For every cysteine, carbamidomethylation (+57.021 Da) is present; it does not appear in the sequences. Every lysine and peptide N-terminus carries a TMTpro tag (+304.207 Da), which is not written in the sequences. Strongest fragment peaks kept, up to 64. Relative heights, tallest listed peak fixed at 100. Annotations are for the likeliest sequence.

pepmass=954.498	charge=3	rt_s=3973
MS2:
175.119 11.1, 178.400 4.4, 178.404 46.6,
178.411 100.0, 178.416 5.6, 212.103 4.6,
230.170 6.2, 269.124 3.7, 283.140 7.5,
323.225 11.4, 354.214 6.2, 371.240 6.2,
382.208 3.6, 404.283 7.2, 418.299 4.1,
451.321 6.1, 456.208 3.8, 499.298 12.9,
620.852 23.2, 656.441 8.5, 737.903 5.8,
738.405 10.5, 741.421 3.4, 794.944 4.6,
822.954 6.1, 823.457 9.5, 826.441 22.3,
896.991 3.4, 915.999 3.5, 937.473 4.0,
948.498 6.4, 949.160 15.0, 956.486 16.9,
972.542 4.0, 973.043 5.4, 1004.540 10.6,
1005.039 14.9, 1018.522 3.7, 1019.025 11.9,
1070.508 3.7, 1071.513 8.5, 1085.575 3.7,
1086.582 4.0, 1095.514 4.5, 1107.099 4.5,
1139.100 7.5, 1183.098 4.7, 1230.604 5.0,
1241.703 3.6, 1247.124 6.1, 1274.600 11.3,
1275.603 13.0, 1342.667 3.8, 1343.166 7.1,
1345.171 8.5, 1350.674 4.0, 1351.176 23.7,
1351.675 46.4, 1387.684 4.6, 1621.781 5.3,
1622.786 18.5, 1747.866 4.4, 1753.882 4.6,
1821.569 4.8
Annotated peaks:
* 175.12 = y_1 +R
* 371.24 = y_3 +PV
* 499.30 = y_4 +Q
* 826.44 = y_7 +PTE
* 1070.51 = y_9 +DE
* 1274.60 = y_11 +GF
* 1387.68 = y_12 +L
* 1621.78 = y_14 +FS
* 404.28 = b_1 +V
* 620.85 = b_10++
* 737.90 = b_12++ +FS
* 822.95 = b_14++ +LG
* 1018.52 = b_17++ +FDE
* 354.21 = y_3-NH3
* 937.47 = y_8-H2O
* 656.44 = b_3-NH3
* 948.50 = prec-H2O+++
* 212.10 = int PGG
* 269.12 = int PGGG
* 456.21 = int PTEQ
* 823.46 = b_14++ iso1
* 1275.60 = y_11 iso1
Leading candidate: VLRPPGGGSN(+0.98)FSLGFDEPTEQPVR
Estimated confidence: fairly high
PTMs: deamidation on N10; Elemental formula: C121[13C]7H198N32[15N]2O40; Monoisotopic mass: 2860.4680 Da; Intensity explained: 28%; Bond coverage: 10 of 23; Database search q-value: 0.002; Source protein: Jupiter microtubule associated homolog 1 (JPT1, Q9UK76); Residues: 20-43

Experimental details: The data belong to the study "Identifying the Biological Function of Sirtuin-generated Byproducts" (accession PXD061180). In terms of species, the sample is from Homo sapiens. Sample conditions: strain: HCT116; material: cell lysate; extract: soluble fraction after 48-58 °C heat gradient; multiplexed treatments: water control, O-acetyl-ADP-ribose, ADP-ribose, nicotinamide, NAD, AMP (1 mM each). Cleavage enzyme: trypsin. Spectra were recorded on Orbitrap Fusion Lumos using HCD fragmentation.